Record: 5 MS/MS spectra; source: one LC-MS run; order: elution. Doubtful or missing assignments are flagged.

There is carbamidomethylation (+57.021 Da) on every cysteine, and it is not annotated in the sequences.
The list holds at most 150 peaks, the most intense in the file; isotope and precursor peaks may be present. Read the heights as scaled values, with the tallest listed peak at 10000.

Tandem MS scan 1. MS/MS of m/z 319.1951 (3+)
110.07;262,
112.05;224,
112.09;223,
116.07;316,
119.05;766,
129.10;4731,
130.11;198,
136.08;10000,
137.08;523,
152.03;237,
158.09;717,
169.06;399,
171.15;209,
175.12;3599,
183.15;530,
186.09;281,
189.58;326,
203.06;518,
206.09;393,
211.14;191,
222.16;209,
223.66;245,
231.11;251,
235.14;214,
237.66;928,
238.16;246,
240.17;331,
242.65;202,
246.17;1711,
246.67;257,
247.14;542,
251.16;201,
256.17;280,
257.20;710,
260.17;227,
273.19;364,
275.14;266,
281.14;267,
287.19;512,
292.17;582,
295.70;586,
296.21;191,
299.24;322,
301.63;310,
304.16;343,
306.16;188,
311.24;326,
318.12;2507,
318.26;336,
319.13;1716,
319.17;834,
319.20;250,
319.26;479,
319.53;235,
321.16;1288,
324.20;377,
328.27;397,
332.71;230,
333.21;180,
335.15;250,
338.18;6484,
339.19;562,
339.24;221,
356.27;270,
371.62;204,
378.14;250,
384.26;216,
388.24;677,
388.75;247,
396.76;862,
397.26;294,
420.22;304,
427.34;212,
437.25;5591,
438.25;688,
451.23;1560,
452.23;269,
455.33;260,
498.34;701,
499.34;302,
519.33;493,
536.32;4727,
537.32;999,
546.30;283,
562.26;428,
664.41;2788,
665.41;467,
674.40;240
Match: YKKVVYR, near certain, 99%
Precursor mass error: -1.7 ppm; Share of listed intensity explained: 60%; Precursor neutral mass: 954.563 Da
Assignments: 112.09 -> imm. R-NH3, 136.08 -> imm. Y, 137.08 -> imm. Y isotope, 158.09 -> y1-NH3, 175.12 -> y1, 251.16 -> b4-H2O 2+, 257.20 -> internal KK, 260.17 -> b4 2+, 275.14 -> b2-NH3, 292.17 -> b2, 319.20 -> precursor 3+, 319.53 -> precursor 3+ isotope, 321.16 -> y2-NH3, 324.20 -> y5-NH3 2+, 332.71 -> y5 2+, 333.21 -> y5 2+ isotope, 338.18 -> y2, 339.19 -> y2 isotope, 356.27 -> internal KKV, 388.24 -> y6-NH3 2+, 388.75 -> y6-NH3 2+ isotope, 396.76 -> y6 2+, 397.26 -> y6 2+ isotope, 420.22 -> y3-NH3, 437.25 -> y3, 438.25 -> y3 isotope, 455.33 -> internal KKVV, 519.33 -> b4, 536.32 -> y4, 537.32 -> y4 isotope, 664.41 -> y5, 665.41 -> y5 isotope

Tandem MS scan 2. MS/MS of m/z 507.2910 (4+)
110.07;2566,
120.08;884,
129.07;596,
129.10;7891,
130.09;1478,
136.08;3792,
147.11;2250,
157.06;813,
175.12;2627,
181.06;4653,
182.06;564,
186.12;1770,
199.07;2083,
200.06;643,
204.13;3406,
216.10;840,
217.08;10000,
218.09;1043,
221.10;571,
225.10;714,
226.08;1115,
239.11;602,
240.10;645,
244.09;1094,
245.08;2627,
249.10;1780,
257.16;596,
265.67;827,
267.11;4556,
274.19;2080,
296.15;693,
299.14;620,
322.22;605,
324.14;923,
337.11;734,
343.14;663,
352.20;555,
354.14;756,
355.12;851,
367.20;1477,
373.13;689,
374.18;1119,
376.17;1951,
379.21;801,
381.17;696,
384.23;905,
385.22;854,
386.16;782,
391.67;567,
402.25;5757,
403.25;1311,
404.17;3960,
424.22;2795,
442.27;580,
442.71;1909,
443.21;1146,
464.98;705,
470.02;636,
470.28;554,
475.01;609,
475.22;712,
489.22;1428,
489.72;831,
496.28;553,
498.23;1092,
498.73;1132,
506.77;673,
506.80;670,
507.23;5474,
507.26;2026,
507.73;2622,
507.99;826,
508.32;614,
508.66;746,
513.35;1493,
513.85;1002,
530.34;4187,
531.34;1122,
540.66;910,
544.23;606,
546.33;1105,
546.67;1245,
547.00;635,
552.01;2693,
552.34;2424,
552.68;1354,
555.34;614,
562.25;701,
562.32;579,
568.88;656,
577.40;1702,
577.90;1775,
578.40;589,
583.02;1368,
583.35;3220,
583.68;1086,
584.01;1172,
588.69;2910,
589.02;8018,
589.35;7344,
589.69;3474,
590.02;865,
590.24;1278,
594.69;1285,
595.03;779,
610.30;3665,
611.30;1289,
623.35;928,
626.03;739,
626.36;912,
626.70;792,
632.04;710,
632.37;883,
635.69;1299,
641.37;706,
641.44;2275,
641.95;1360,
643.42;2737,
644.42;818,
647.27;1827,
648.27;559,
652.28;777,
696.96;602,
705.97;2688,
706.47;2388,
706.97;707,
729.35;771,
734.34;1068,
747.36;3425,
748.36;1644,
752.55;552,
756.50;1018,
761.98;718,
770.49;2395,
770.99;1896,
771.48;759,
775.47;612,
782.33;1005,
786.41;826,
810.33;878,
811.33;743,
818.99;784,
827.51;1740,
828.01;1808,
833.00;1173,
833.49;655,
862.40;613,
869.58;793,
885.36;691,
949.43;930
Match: DEQNEEKKRLLIKQVR, near certain, 99%
Precursor mass error: +0.9 ppm; Share of listed intensity explained: 34%; Precursor neutral mass: 2025.135 Da
Assignments: 175.12 -> y1, 217.08 -> a2, 218.09 -> a2 isotope, 245.08 -> b2, 257.16 -> y2-NH3, 265.67 -> y4 2+, 274.19 -> y2, 322.22 -> y5 2+, 355.12 -> b3-H2O, 373.13 -> b3, 384.23 -> y3-H2O, 385.22 -> y3-NH3, 402.25 -> y3, 403.25 -> y3 isotope, 424.22 -> b10 3+, 513.35 -> y8 2+, 513.85 -> y8 2+ isotope, 530.34 -> y4, 531.34 -> y4 isotope, 552.01 -> y13 3+, 552.34 -> y13 3+ isotope, 552.68 -> y13 3+ 2nd isotope, 568.88 -> y9-NH3 2+, 577.40 -> y9 2+, 577.90 -> y9 2+ isotope, 578.40 -> y9 2+ 2nd isotope, 594.69 -> y14 3+, 595.03 -> y14 3+ isotope, 641.44 -> y10 2+, 641.95 -> y10 2+ isotope, 643.42 -> y5, 644.42 -> y5 isotope, 696.96 -> y11-H2O 2+, 705.97 -> y11 2+, 706.47 -> y11 2+ isotope, 706.97 -> y11 2+ 2nd isotope, 756.50 -> y6, 761.98 -> y12-NH3 2+, 770.49 -> y12 2+, 770.99 -> y12 2+ isotope, 771.48 -> y12 2+ 2nd isotope, 818.99 -> y13-NH3 2+, 827.51 -> y13 2+, 828.01 -> y13 2+ isotope

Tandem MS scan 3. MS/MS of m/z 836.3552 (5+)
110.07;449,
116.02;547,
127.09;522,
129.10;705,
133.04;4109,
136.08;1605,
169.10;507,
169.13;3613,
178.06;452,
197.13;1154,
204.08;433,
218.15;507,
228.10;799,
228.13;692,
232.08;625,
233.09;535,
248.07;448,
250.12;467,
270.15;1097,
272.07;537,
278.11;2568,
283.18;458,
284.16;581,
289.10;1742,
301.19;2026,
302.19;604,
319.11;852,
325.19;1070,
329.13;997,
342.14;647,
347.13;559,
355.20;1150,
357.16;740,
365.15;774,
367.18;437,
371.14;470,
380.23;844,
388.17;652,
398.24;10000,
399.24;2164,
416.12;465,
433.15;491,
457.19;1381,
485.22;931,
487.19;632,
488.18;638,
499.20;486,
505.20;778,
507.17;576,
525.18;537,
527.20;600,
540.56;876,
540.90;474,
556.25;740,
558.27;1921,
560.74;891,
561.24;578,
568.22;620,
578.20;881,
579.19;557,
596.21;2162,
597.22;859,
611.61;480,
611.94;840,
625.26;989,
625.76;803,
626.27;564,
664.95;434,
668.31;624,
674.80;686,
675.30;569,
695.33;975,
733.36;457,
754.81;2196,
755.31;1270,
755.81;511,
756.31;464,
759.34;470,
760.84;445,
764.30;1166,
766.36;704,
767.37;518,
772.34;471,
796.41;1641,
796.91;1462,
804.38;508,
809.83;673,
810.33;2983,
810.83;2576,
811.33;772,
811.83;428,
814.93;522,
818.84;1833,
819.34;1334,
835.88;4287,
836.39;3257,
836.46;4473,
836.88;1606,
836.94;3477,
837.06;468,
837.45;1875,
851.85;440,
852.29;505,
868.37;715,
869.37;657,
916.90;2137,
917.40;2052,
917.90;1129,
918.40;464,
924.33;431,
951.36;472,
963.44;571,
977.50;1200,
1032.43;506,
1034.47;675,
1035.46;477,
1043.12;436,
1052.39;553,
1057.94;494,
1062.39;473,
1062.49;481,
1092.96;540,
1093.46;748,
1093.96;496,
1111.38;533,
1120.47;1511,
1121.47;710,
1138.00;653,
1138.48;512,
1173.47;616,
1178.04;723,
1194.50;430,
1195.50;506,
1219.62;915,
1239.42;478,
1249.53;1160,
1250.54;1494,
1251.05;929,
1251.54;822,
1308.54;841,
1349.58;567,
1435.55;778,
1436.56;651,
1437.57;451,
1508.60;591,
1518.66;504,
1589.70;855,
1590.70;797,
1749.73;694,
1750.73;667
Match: YNSCAPACQVTCQHPEPLACPVQCVEGCHAHCPPGK with an M+1 precursor, likely, 80%; YNSCAPACQVTCQ[+0.9840]HPEPLACPVQCVEGCHAHCPPGK, long shot, 5%
The 1 Da shift has two readings: isotope or deamidation.
Precursor neutral mass: 4176.740 Da (M+1 peak)
Assignments, taking the likeliest candidate: 110.07 -> imm. H, 129.10 -> y1-H2O, 133.04 -> imm. C(cam), 136.08 -> imm. Y, 169.10 -> internal AP, 169.13 -> internal PV-CO, 197.13 -> internal PV, 204.08 -> internal CA-CO, 228.13 -> internal QV, 232.08 -> internal CA, 248.07 -> internal SC, 250.12 -> a2, 278.11 -> b2, 283.18 -> y3-H2O, 284.16 -> y3-NH3, 289.10 -> internal CQ, 301.19 -> y3, 302.19 -> y3 isotope, 319.11 -> internal SCA, 325.19 -> internal PVQ, 329.13 -> internal CAP, 347.13 -> b3-H2O, 357.16 -> internal CPV, 365.15 -> b3, 380.23 -> y4-H2O, 388.17 -> internal CQV, 398.24 -> y4, 399.24 -> y4 isotope, 433.15 -> internal NSCA, 457.19 -> internal PACQ, 485.22 -> internal CPVQ, 507.17 -> b4-H2O, 525.18 -> b4, 527.20 -> internal TCQH, 556.25 -> internal PACQV, 558.27 -> y5, 560.74 -> y10 2+, 561.24 -> y10 2+ isotope, 568.22 -> a5, 578.20 -> b5-H2O, 579.19 -> b5-NH3, 596.21 -> b5, 597.22 -> b5 isotope, 611.61 -> y16 3+, 611.94 -> y16 3+ isotope, 625.26 -> y11 2+, 625.76 -> y11 2+ isotope, 626.27 -> y11 2+ 2nd isotope, 664.95 -> y17 3+, 668.31 -> internal PEPLAC, 674.80 -> y12 2+, 675.30 -> y12 2+ isotope, 695.33 -> y6, 754.81 -> y13 2+, 755.31 -> y13 2+ isotope, 755.81 -> y13 2+ 2nd isotope, 756.31 -> y13 2+ 3rd isotope, 764.30 -> b7, 766.36 -> y7, 767.37 -> y7 isotope, 809.83 -> y14-H2O 2+, 810.33 -> y14-NH3 2+, 810.83 -> y14-NH3 2+ isotope, 818.84 -> y14 2+, 819.34 -> y14 2+ isotope, 868.37 -> y15 2+, 916.90 -> y16 2+, 917.40 -> y16 2+ isotope, 917.90 -> y16 2+ 2nd isotope, 918.40 -> y16 2+ 3rd isotope, 924.33 -> b8, 1032.43 -> y18 2+, 1052.39 -> b9, 1092.96 -> b19 2+, 1093.46 -> b19 2+ isotope, 1093.96 -> b19 2+ 2nd isotope, 1120.47 -> y10, 1121.47 -> y10 isotope, 1138.48 -> y29 3+, 1249.53 -> y11, 1250.54 -> y11 isotope, 1251.54 -> y11 2nd isotope

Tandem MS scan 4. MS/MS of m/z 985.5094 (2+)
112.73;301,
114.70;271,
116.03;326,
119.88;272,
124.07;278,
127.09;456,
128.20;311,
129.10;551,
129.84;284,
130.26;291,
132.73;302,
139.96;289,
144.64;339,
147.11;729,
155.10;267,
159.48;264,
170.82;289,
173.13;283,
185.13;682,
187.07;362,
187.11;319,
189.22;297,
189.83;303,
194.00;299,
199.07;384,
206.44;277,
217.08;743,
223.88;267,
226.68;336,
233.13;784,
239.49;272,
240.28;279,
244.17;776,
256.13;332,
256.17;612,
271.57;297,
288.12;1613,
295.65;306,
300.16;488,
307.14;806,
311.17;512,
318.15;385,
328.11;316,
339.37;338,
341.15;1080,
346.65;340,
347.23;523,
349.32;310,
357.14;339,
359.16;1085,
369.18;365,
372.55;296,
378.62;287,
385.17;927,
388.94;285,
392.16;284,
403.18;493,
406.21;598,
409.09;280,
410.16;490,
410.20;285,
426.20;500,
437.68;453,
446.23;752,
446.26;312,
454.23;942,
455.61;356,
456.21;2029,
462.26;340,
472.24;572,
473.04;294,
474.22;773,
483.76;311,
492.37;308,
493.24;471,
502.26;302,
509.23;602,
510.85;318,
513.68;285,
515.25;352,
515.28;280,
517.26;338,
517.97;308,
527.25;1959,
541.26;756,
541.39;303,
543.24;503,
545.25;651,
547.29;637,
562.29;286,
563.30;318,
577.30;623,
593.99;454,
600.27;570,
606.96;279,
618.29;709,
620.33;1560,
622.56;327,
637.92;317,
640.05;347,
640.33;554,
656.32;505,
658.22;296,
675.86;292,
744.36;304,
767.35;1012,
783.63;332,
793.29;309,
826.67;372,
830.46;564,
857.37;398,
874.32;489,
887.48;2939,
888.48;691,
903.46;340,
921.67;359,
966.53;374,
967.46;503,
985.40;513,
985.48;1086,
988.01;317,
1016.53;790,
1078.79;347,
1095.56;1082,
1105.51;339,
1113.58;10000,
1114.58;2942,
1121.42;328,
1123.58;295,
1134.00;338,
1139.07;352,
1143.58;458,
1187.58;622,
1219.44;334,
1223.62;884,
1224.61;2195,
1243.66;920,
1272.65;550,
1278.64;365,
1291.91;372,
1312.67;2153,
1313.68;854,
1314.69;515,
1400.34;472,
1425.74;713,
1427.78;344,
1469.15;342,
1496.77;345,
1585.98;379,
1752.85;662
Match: SVSEAALAQPQ[+0.9840]GPLGTDSLK, near certain, 99%
Precursor mass error: +2.0 ppm; Share of listed intensity explained: 50%; Precursor neutral mass: 1969.004 Da
Assignments: 129.10 -> y1-H2O, 147.11 -> y1, 185.13 -> internal AL, 187.07 -> internal Q[+0.9840]G, 187.11 -> b2, 199.07 -> internal SE-H2O, 217.08 -> internal SE, 256.13 -> b3-H2O, 256.17 -> internal AAL, 288.12 -> internal SEA, 347.23 -> y3, 359.16 -> internal SEAA, 385.17 -> b4-H2O, 403.18 -> b4, 426.20 -> internal AQPQ[+0.9840], 446.23 -> a5, 456.21 -> b5-H2O, 462.26 -> y4, 474.22 -> b5, 517.26 -> a6, 527.25 -> b6-H2O, 545.25 -> b6, 563.30 -> y5, 620.33 -> y6, 640.33 -> b7-H2O, 830.46 -> y8, 887.48 -> y9, 888.48 -> y9 isotope, 1016.53 -> y10, 1095.56 -> y11-H2O, 1113.58 -> y11, 1114.58 -> y11 isotope, 1223.62 -> y12-H2O, 1224.61 -> y12-NH3, 1312.67 -> y13, 1313.68 -> y13 isotope, 1314.69 -> y13 2nd isotope, 1425.74 -> y14

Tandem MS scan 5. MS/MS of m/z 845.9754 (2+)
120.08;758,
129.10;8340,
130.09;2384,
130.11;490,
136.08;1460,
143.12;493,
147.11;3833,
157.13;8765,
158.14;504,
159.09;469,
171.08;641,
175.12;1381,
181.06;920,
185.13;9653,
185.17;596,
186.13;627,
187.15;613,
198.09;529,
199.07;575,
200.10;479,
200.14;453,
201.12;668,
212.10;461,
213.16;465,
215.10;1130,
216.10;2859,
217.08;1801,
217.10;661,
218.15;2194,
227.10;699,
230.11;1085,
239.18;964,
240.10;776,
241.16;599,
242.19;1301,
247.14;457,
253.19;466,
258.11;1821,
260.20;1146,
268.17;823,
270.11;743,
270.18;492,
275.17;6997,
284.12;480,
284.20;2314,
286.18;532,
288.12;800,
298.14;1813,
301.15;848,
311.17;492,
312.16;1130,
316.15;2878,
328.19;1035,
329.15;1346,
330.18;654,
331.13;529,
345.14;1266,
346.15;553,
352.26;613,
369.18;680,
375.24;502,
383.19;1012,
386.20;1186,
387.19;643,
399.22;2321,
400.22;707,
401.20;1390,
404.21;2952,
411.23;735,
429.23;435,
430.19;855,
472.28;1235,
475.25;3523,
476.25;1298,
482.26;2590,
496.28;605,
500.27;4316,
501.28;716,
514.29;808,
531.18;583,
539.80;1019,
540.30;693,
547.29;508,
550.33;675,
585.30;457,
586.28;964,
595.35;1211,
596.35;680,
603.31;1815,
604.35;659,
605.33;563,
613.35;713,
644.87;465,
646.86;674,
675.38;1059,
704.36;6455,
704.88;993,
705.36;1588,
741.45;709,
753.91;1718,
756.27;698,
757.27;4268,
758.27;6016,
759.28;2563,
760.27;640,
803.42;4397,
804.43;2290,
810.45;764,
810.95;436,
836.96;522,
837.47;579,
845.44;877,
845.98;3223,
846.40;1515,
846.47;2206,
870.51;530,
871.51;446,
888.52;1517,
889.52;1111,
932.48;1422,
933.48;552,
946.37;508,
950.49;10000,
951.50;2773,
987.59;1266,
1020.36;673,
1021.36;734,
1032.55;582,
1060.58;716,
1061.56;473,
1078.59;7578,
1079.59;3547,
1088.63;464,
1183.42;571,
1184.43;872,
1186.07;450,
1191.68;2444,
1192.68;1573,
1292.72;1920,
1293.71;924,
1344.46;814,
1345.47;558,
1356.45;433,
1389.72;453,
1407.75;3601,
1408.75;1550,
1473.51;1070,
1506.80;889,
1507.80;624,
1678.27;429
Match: ALVDTLKFVTQAEGAK, near certain, 99%
Precursor mass error: +3.6 ppm; Share of listed intensity explained: 73%; Precursor neutral mass: 1689.936 Da
Assignments: 120.08 -> imm. F, 129.10 -> y1-H2O, 130.09 -> y1-NH3, 130.11 -> y1-H2O isotope, 147.11 -> y1, 157.13 -> a2, 158.14 -> a2 isotope, 185.13 -> b2, 185.17 -> internal LV-CO, 186.13 -> b2 isotope, 199.07 -> internal DT-H2O, 200.10 -> internal QA, 200.14 -> y2-H2O, 201.12 -> y2-NH3, 212.10 -> internal TQ-H2O, 213.16 -> internal LV, 215.10 -> internal VD, 217.08 -> internal DT, 218.15 -> y2, 230.11 -> internal TQ, 240.10 -> internal AEG-H2O, 242.19 -> internal LK, 247.14 -> internal FV, 258.11 -> internal AEG, 275.17 -> y3, 284.20 -> b3, 298.14 -> internal VDT-H2O, 301.15 -> internal TQA, 316.15 -> internal VDT, 328.19 -> internal LVD, 329.15 -> internal QAE, 375.24 -> internal KFV, 386.20 -> y4-H2O, 387.19 -> y4-NH3, 399.22 -> b4, 400.22 -> internal VTQA, 404.21 -> y4, 429.23 -> internal LVDT, 430.19 -> internal TQAE, 472.28 -> a5, 475.25 -> y5, 476.25 -> internal FVTQ, 482.26 -> b5-H2O, 500.27 -> b5, 501.28 -> b5 isotope, 539.80 -> y10 2+, 540.30 -> y10 2+ isotope, 585.30 -> y6-H2O, 586.28 -> y6-NH3, 595.35 -> b6-H2O, 596.35 -> b6-H2O isotope, 603.31 -> y6, 613.35 -> b6, 646.86 -> y12 2+, 704.36 -> y7, 705.36 -> y7 isotope, 741.45 -> b7, 753.91 -> y14 2+, 803.42 -> y8, 804.43 -> y8 isotope, 810.45 -> y15 2+, 810.95 -> y15 2+ isotope, 836.96 -> precursor-H2O 2+, 837.47 -> precursor-H2O 2+ isotope, 845.98 -> precursor 2+, 846.47 -> precursor 2+ isotope, 870.51 -> b8-H2O, 871.51 -> b8-H2O isotope, 888.52 -> b8, 889.52 -> b8 isotope, 932.48 -> y9-H2O, 950.49 -> y9, 951.50 -> y9 isotope, 987.59 -> b9, 1060.58 -> y10-H2O, 1061.56 -> y10-NH3, 1078.59 -> y10, 1079.59 -> y10 isotope, 1088.63 -> b10, 1191.68 -> y11, 1192.68 -> y11 isotope, 1292.72 -> y12, 1293.71 -> y12 isotope, 1407.75 -> y13, 1408.75 -> y13 isotope

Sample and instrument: Sample organism: Homo sapiens. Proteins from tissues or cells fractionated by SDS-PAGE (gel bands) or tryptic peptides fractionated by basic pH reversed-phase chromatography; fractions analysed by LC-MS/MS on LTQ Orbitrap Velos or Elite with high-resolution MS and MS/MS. Experimental condition: clinical group: histologically normal; time: adult; material: gallbladder; extract: basic reversed-phase peptide fractionation; method: basic reversed-phase fractionation, LTQ Orbitrap Elite; fraction: 03. Digest: trypsin. Fragmentation: HCD.